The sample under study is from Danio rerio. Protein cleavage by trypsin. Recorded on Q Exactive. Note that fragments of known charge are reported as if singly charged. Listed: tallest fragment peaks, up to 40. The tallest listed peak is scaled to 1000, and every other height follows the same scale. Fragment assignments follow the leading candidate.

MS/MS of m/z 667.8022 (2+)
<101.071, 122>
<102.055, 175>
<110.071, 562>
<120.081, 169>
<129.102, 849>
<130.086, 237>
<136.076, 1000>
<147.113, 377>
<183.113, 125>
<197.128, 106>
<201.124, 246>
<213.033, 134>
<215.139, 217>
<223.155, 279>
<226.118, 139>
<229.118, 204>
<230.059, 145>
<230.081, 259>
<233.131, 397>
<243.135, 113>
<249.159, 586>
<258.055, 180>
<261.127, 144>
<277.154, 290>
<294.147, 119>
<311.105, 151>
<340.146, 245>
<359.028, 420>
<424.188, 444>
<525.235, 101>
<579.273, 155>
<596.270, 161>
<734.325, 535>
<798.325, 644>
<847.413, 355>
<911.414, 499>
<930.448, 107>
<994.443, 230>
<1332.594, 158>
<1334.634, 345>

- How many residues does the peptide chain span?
  Its length is 12 residues.

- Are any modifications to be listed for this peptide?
  Yes, it is modified: oxidation on M3 and oxidation on M11.

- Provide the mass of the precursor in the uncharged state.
  That works out to 1333.590 Da: (m/z − 1.00728) × 2.

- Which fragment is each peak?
  147.113,y1
294.147,y2
525.235,y5
596.270,y6
798.325,y8
911.414,y9
277.154,b2
424.188,b3
129.102,y1-H2O
130.086,y1-NH3
847.413,y9-CH4SO
994.443,y10-CH4SO
249.159,a2
136.076,imm(Y)

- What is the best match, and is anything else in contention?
  LYM[+15.9949]ISDASGSM[+15.9949]K
How sure: high, 99%

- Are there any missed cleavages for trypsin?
  The peptide contains none.

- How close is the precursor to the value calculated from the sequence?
  The deviation from the calculated m/z of 667.8020 is +0.3 ppm.